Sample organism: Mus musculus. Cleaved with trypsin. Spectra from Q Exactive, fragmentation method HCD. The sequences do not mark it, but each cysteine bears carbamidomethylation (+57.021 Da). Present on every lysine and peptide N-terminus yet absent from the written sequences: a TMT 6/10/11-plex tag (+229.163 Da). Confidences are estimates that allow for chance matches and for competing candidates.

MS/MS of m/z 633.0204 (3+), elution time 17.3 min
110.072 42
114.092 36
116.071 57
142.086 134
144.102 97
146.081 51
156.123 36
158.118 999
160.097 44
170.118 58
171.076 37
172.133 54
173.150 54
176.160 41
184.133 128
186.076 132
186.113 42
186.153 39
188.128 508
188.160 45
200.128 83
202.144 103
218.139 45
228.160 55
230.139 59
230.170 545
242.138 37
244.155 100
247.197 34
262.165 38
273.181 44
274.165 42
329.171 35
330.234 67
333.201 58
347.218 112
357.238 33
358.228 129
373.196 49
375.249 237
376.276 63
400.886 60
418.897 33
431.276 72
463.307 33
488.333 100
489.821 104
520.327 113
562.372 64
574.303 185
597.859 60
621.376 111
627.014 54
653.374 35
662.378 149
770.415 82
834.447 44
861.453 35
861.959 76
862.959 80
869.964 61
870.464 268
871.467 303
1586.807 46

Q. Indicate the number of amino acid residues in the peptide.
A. It has 11 residues.

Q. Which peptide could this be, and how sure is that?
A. QTDESEKTGSK - very high

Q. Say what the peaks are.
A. 230.170 cleaved tag, 330.234 a1, 358.228 b1, 376.276 y1, 463.307 y2, 489.821 y5(2+), 520.327 y3, 574.303 b3, 597.859 y7(2+), 621.376 y4, 627.014 parent-H2O(3+), 653.374 y8-H2O(2+), 662.378 y8(2+), 770.415 y10(2+)

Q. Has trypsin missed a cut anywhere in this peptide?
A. 1, located after K7.

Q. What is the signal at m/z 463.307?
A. The ion observed at m/z 463.307 is y2. It represents the last 2 residues (SK), charge 1+.

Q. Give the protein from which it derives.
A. Dystonin (Dst, Q91ZU6), residues 2310 to 2320.